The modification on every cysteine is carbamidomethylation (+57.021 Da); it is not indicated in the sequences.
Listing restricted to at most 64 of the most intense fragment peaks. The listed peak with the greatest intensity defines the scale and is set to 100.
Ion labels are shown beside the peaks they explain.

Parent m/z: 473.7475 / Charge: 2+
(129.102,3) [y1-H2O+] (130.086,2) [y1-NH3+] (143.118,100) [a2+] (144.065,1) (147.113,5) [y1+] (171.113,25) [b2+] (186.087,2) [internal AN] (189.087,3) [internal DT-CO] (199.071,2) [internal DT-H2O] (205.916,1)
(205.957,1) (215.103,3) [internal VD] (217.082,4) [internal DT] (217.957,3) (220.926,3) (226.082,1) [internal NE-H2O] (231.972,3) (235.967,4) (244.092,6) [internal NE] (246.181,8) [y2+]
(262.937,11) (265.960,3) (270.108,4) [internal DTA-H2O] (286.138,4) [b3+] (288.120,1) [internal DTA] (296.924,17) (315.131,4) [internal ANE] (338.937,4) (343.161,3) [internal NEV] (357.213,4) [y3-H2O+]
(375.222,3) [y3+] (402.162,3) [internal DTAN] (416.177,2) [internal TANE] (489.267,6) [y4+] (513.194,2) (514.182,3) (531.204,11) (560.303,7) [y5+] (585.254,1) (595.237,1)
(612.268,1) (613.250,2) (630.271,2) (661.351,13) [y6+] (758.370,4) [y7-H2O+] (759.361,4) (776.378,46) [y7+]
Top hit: AVDTANEVK
P(correct): 99%
Also possible: -
Monoisotopic mass: 945.4767 Da
Precursor mass error: +3.9 ppm
Bonds covered: 7 of 8
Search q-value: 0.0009
Measured neutral mass: 945.480 Da
Residues whose order the peaks leave open: A1-V2

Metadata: Species: Synechococcus elongatus PCC 7942 = FACHB-805. Recorded for this sample: strain: PCC 7942; material: cells; genotype: sucrose export strain (CscB-SPS); extract: streptavidin-enriched biotinylated proteins; comparison: ManS-APEX2 bait versus parent strain without fusion. Protease for the digest: trypsin. Measurements were performed with Q Exactive as the instrument. Note that fragments of known charge are reported as if singly charged.